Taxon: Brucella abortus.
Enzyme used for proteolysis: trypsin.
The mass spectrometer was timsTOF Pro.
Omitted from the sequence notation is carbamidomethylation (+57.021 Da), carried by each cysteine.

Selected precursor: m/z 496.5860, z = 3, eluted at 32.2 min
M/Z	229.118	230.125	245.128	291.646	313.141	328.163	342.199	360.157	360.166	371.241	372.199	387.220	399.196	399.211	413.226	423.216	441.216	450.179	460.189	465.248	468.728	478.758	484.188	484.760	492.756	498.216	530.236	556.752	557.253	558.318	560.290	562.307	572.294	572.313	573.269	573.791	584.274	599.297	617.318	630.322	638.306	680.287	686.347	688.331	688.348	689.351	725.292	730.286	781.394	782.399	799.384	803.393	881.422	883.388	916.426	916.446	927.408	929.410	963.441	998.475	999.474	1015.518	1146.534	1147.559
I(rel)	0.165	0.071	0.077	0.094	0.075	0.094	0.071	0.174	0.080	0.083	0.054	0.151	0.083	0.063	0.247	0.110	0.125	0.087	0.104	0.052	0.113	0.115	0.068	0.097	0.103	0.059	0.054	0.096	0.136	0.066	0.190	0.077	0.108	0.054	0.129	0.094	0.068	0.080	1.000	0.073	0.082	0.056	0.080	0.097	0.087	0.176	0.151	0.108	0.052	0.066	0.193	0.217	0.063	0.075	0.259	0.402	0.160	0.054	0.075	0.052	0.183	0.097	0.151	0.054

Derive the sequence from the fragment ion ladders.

Precursor m/z 496.5860, charge 3+, neutral mass 1486.736 Da.

y series (read from the C-terminus; start 19.018, water plus a proton):
y(n) 413.226: +394.208 = a gap that this step does not resolve
y(n) 560.290: +147.064 = F
y(n) 617.318: +57.028 = G
y(n) 688.348: +71.030 = A
y(n) 916.446: +228.098 = a gap that could be D + L/I, or E + V, or M + P, or N + N
y(n) 1015.518: +99.072 = V
From the last y ion to the intact peptide (MH+): 472.23 = a gap that this step does not resolve

Stepping through the b ions from the N-terminus, beginning from a proton (1.007):
b2 229.118: +228.111 = a gap that could be D + L/I, or E + V, or M + P
b3 342.199: +113.081 = L/I
b5 572.313: +230.114 = a gap that could be M + V
b6 686.347: +114.034 = N

The complement of y 1015.518 lies 131.03 from b 342.199: M
The complement of y 688.348 lies 114.06 from b 686.347: N

So far the sequence reads [228.111]LMVNNAGF[394.208], with masses in place of the unread parts. Leu and Ile weigh the same, so both are written L.

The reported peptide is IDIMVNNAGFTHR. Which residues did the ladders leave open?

228.111: ID, 228.111 by calculation
394.208: THR, 394.208 by calculation
Its calculated mass is 1486.735 Da, and the precursor gives 1486.736.

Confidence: near certain
Fragment annotation: b2+ (229.118), internal-VNN (328.163), b3+ (342.199), internal-DIM (360.157), internal-VNNA (399.196), y3+ (413.226), y4+ (560.290), b5+ (572.313), y5-H2O+ (599.297), y5+ (617.318), y11++ (630.322), b6+ (686.347), y6+ (688.348), b7-H2O+ (782.399), y8+ (916.446), y9-NH3+ (998.475), y9+ (1015.518), y10+ (1146.534)